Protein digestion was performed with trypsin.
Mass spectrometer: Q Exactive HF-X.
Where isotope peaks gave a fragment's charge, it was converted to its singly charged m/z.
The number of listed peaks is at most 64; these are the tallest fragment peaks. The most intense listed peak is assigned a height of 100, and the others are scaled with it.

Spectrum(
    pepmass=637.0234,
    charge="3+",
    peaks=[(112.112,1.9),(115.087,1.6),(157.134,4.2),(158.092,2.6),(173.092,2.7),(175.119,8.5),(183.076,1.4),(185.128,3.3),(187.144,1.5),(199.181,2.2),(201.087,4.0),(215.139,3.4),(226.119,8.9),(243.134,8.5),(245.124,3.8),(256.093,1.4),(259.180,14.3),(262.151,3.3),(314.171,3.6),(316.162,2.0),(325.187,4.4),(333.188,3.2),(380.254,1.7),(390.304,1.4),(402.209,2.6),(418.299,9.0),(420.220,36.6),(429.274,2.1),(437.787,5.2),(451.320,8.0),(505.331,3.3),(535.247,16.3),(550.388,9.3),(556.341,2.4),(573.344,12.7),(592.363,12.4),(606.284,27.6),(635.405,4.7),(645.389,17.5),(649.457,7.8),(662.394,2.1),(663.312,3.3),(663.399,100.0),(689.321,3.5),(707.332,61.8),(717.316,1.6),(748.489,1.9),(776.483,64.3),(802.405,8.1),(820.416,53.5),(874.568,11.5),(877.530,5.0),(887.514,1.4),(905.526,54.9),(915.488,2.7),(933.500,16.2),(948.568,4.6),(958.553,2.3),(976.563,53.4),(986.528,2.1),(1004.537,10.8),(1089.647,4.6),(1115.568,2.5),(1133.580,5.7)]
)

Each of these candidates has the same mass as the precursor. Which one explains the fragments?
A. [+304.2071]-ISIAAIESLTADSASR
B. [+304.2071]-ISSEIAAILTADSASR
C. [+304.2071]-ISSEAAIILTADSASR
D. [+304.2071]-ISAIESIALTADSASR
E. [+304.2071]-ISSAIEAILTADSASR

Answer: E

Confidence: 0.99
Interpreted peaks: 157.13 (internal AI-CO), 158.09 (y1-NH3), 173.09 (internal TA), 175.12 (y1), 183.08 (internal EA-H2O), 185.13 (internal AI), 187.14 (internal LT-CO), 201.09 (internal EA), 215.14 (internal LT), 243.13 (internal IE), 245.12 (y2-NH3), 262.15 (y2), 314.17 (internal AIE), 316.16 (y3-NH3), 333.19 (y3), 390.30 (a1), 402.21 (y4-H2O), 418.30 (b1), 420.22 (y4), 505.33 (b2), 535.25 (y5), 592.36 (b3), 606.28 (y6), 635.41 (a4), 645.39 (b4-H2O), 663.40 (b4), 689.32 (y7-H2O), 707.33 (y7), 748.49 (a5), 776.48 (b5), 802.41 (y8-H2O), 820.42 (y8), 877.53 (a6), 887.51 (b6-H2O), 905.53 (b6), 915.49 (y9-H2O), 933.50 (y9), 948.57 (a7), 958.55 (b7-H2O), 976.56 (b7), 986.53 (y10-H2O), 1004.54 (y10), 1089.65 (b8), 1115.57 (y11-H2O), 1133.58 (y11)